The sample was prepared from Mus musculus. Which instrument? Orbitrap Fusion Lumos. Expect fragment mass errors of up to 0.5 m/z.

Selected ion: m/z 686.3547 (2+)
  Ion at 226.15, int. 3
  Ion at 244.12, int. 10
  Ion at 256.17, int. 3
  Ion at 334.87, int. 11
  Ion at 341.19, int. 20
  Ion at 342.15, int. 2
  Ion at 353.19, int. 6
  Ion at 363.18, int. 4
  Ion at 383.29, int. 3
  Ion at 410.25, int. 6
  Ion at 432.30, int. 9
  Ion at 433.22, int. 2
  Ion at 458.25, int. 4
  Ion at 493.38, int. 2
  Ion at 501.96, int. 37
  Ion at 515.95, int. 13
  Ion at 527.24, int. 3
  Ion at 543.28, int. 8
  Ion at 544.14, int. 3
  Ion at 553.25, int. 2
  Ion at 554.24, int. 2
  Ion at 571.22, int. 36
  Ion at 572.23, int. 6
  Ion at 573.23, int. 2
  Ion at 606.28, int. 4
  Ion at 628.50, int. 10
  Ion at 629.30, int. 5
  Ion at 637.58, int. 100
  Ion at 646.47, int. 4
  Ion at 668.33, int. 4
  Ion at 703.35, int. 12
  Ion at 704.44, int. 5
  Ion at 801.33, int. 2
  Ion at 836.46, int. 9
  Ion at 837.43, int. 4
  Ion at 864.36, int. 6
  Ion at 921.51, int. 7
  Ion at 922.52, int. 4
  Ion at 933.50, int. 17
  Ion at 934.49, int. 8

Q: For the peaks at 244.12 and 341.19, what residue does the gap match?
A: The residue mass of proline (P) is 97.05, which matches the gap of 97.07.

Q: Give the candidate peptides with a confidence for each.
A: REATLPPVS[Phospho]PPK (almost certain, 99%)

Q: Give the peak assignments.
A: 226.15 (y2-H2O); 244.12 (y2); 334.87 (b6++); 341.19 (y3); 410.25 (y4-H3PO4); 458.25 (b4); 515.95 (b10-H3PO4++); 543.28 (a5); 553.25 (b5-H2O); 554.24 (b5-NH3); 571.22 (b5); 572.23 (b5 M+1); 606.28 (y6-H3PO4); 637.58 (precursor-H3PO4++); 668.33 (b6); 703.35 (y7-H3PO4); 801.33 (y7); 836.46 (a8); 864.36 (b8); 933.50 (b9-H3PO4); 934.49 (b9-H3PO4 M+1)

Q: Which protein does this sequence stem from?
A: Eukaryotic translation initiation factor 4 gamma 1 (Eif4g1, Q6NZJ6), residues 1223 to 1234.

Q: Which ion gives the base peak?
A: You are looking at precursor-H3PO4++ at m/z 637.58, which corresponds to the whole peptide after loss of phosphoric acid.

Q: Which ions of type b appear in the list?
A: b4, b5, b6 and b8.